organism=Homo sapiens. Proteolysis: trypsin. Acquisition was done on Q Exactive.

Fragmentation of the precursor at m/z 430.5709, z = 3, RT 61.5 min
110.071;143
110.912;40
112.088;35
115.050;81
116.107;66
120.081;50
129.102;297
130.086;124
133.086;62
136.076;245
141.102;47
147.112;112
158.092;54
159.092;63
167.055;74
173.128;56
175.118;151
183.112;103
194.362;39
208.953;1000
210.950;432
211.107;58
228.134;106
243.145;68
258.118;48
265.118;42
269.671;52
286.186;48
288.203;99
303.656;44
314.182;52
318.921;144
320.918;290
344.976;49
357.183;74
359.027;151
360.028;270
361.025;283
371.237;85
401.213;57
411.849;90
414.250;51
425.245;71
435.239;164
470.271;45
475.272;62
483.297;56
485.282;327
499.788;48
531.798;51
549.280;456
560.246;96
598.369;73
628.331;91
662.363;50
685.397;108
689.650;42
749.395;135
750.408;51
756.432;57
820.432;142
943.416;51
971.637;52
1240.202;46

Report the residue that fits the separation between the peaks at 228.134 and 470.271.
The two peaks differ by 242.137; this matches lysine (K) with a diglycine remnant of ubiquitin, residue mass 242.138.

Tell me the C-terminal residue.
Arginine [R].

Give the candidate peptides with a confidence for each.
LNK[GG]ASINM[Oxidation]LR
Conf.: secure, 99%
Alternatives: none found

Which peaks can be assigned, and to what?
112.088 -> imm. R-NH3, 158.092 -> y1-NH3, 175.118 -> y1, 211.107 -> b2-NH3, 228.134 -> b2, 288.203 -> y2, 371.237 -> y3-CH4SO, 401.213 -> K[GG]AS internal, 435.239 -> y3, 470.271 -> b3, 485.282 -> y4-CH4SO, 549.280 -> y4, 598.369 -> y5-CH4SO, 662.363 -> y5, 685.397 -> y6-CH4SO, 749.395 -> y6, 756.432 -> y7-CH4SO, 820.432 -> y7

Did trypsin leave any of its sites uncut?
Zero missed sites.